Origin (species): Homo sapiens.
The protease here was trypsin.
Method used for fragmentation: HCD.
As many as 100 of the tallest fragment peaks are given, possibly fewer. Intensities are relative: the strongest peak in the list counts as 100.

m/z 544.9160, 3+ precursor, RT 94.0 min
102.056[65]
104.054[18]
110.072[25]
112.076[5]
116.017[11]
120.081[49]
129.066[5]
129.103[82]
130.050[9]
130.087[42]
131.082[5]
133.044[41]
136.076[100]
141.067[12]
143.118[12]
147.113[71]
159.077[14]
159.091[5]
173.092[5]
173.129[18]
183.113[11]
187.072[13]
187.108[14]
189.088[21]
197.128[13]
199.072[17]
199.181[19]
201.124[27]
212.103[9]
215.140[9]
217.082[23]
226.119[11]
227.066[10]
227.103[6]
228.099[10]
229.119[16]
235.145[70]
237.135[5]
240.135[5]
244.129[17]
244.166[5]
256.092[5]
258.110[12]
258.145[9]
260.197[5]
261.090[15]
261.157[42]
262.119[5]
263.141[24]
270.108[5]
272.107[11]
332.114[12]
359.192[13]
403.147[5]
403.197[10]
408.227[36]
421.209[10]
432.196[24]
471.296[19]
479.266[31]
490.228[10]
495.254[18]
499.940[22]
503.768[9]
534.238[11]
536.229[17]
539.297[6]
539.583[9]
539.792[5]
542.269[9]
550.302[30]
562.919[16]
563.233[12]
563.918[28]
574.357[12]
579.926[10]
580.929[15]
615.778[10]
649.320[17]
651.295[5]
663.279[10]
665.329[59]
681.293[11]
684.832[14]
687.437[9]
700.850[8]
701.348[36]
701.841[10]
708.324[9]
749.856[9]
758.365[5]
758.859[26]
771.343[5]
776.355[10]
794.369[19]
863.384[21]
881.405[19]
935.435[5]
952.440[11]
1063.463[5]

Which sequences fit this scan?
YVGTMEASEDAAFNK
Certainty: 0.99
Alternatives: none in contention

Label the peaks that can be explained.
| m/z | ion |
|---|---|
| 136.076 | Imm-Y |
| 129.103 | y1-H2O |
| 147.113 | y1 |
| 235.145 | a2 |
| 102.056 | Imm-E |
| 665.329 | y6 |
| 120.081 | Imm-F |
| 130.087 | y1-NH3 |
| 261.157 | y2 |
| 408.227 | y3 |
| 479.266 | y4 |
| 550.302 | y5 |
| 432.196 | y8-H2O++ |
| 263.141 | b2 |
| 217.082 | internal-SE |
| 863.384 | y8-H2O |
| 189.088 | internal-SE-CO |
| 794.369 | y7 |
| 881.405 | y8 |
| 104.054 | Imm-M |
| 199.072 | internal-SE-H2O |
| 244.129 | y2-NH3 |
| 261.090 | internal-ME |
| 159.077 | internal-GT |
| 187.072 | internal-DA |
| 258.110 | internal-DAA |
| 141.067 | internal-GT-H2O |
| 681.293 | b6 |
| 534.238 | b5-H2O |
| 952.440 | y9 |
| 421.209 | b4 |
| 403.197 | b4-H2O |
| 776.355 | y7-H2O |
| 663.279 | b6-H2O |
| 258.145 | internal-VGT |
| 262.119 | internal-FN |
| 131.082 | y2++ |
| 403.147 | internal-ASED |
| 1063.463 | y10-H2O |
| 240.135 | y4++ |

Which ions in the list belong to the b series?
b2, b4 and b6.

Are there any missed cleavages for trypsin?
There are none.

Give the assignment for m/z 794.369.
The peak at m/z 794.369 comes from y7, that is, the last 7 residues (EDAAFNK), charge 1+.

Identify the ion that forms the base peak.
The ion at m/z 136.076 is Imm-Y, corresponding to the immonium ion of tyrosine.